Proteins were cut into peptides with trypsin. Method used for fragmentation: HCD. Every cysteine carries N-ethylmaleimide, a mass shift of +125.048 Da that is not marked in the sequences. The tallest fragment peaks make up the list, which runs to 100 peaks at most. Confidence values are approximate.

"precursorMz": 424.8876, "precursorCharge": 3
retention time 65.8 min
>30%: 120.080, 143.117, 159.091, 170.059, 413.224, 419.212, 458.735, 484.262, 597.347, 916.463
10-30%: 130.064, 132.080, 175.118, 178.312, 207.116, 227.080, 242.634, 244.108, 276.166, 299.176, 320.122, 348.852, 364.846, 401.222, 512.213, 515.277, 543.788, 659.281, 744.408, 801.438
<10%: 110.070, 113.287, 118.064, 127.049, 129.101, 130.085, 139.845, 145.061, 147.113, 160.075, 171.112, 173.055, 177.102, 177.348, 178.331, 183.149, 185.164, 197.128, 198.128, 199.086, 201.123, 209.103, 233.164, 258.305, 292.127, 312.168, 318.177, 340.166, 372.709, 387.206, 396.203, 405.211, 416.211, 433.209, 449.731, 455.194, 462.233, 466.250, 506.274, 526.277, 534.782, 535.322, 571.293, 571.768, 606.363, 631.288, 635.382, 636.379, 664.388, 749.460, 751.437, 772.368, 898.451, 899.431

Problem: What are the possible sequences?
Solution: WGLDGFLAHTR (secure, 99%)

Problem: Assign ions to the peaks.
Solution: 110.070 = immonium H, 120.080 = immonium F, 143.117 = internal-GL-CO, 145.061 = internal-DG-CO, 159.091 = immonium W, 171.112 = internal-GL, 173.055 = internal-DG, 175.118 = y1+, 207.116 = y3++, 209.103 = internal-AH, 242.634 = y4++, 244.108 = b2+, 276.166 = y2+, 299.176 = y5++, 320.122 = internal-DGF, 372.709 = y6++, 396.203 = y3-NH3+, 401.222 = y7++, 413.224 = y3+, 419.212 = parent-NH3+++, 433.209 = internal-LDGF, 449.731 = y8-H2O++, 458.735 = y8++, 466.250 = y4-H2O+, 484.262 = y4+, 506.274 = y9-H2O++, 515.277 = y9++, 534.782 = y10-H2O++, 543.788 = y10++, 597.347 = y5+, 744.408 = y6+, 801.438 = y7+, 898.451 = y8-H2O+, 899.431 = y8-NH3+, 916.463 = y8+

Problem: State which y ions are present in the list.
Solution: y1, y2, y3, y4, y5, y6, y7, y8, y9 and y10.

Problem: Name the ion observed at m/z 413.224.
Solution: The peak at m/z 413.224 comes from y3+, that is, the last 3 residues (HTR), charge 1+.

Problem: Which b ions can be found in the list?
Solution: b2.

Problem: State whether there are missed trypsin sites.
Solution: No missed sites.